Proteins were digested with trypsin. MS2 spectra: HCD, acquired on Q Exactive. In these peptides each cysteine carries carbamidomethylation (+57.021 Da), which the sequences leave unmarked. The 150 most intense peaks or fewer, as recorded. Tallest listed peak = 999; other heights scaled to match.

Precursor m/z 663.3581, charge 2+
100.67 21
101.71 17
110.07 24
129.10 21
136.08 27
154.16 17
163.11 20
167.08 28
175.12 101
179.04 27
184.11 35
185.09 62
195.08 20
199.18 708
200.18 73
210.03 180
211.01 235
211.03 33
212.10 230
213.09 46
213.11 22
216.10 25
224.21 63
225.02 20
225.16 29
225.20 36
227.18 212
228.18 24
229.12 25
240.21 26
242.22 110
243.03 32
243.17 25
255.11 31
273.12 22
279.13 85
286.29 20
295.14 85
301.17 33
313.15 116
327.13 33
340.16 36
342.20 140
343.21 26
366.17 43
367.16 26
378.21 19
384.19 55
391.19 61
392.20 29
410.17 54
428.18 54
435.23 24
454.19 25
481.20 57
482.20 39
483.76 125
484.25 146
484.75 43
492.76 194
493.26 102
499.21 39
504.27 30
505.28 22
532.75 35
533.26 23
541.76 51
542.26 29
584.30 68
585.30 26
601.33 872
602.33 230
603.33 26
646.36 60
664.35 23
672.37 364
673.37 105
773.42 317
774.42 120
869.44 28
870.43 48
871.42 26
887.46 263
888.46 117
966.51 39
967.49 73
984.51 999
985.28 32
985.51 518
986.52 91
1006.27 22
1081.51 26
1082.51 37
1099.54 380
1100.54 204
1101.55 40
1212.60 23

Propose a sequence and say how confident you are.
#1 LIDPNTAPLSER: 99%

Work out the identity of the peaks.
- 984.51: y9
- 601.33: y5
- 199.18: a2
- 985.51: y9 isotope
- 1099.54: y10
- 672.37: y6
- 773.42: y7
- 887.46: y8
- 602.33: y5 isotope
- 212.10: int(PN)
- 227.18: b2
- 1100.54: y10 isotope
- 492.76: y9++
- 484.25: y9-NH3++
- 342.20: b3
- 483.76: y9-H2O++
- 774.42: y7 isotope
- 888.46: y8 isotope
- 313.15: int(PNT)
- 673.37: y6 isotope
- 493.26: y9++ isotope
- 175.12: y1
- 986.52: y9 2nd isotope
- 295.14: int(PNT-H2O)
- 200.18: a2 isotope
- 967.49: y9-NH3
- 584.30: y5-NH3
- 185.09: int(DP-CO)
- 391.19: y3
- 384.19: int(PNTA)
- 428.18: int(DPNT)
- 541.76: y10-NH3++
- 870.43: y8-NH3
- 213.09: int(DP)
- 484.75: y9-NH3++ isotope
- 1101.55: y10 2nd isotope
- 1082.51: y10-NH3
- 184.11: int(PN-CO)
- 327.13: int(DPN)
- 392.20: y3 isotope
- 869.44: y8-H2O
- 585.30: y5-NH3 isotope
- 343.21: b3 isotope
- 603.33: y5 2nd isotope
- 216.10: int(NT)
- 229.12: int(ID)
- 228.18: b2 isotope
- 435.23: y8-H2O++
- 213.11: int(PN) isotope
- 378.21: y7-H2O++